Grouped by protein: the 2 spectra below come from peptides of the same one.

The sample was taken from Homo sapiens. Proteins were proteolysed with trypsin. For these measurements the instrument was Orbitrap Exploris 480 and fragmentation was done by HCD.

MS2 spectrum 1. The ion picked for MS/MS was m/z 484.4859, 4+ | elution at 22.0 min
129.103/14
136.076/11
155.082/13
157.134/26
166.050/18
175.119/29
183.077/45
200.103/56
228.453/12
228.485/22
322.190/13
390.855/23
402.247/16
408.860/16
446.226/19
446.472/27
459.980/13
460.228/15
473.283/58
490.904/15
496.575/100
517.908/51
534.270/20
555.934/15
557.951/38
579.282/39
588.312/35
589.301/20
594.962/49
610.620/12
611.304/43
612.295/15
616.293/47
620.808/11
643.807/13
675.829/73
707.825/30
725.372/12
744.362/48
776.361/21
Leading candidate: AQALHEM(+15.99)REQHDAQVR
Certainty: 0.99
Fragment matches: {"175.119": "y1", "402.247": "y3", "473.283": "y4", "588.312": "y5", "725.372": "y6", "707.825": "y11^2+", "776.361": "y12^2+", "517.908": "y12^3+", "579.282": "y14^3+", "200.103": "b2", "675.829": "y11-64^2+", "744.362": "y12-64^2+", "183.077": "b2-17", "322.190": "internal ALH"}

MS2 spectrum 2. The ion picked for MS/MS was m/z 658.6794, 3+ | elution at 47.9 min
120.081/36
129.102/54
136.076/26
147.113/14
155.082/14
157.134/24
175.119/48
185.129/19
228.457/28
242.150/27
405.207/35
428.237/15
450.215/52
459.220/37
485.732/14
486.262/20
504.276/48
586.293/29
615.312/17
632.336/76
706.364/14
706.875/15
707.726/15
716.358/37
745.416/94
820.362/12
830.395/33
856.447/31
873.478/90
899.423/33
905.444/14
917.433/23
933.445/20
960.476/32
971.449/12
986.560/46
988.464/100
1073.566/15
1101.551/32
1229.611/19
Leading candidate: RSLETENSALQLQVTER
Certainty: 0.99
Fragment matches: {"175.119": "y1", "405.207": "y3", "504.276": "y4", "632.336": "y5", "745.416": "y6", "873.478": "y7", "986.560": "y8", "486.262": "b4", "716.358": "b6", "830.395": "b7", "917.433": "b8", "459.220": "b8^2+", "988.464": "b9", "1101.551": "b10", "1229.611": "b11", "615.312": "b11^2+", "856.447": "y7-17", "428.237": "y7-18^2+", "899.423": "b8-18", "450.215": "b8-18^2+", "971.449": "b9-17", "485.732": "b9-18^2+", "960.476": "a9", "157.134": "internal AL-28", "185.129": "internal AL", "242.150": "internal LQ"}

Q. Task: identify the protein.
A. Lamin-B1 (LMNB1, P20700).

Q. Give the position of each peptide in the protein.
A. RSLETENSALQLQVTER (51-67), AQALHEMREQHDAQVR (243-258).

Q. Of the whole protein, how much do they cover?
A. They account for 33 of the protein's 586 residues (6%).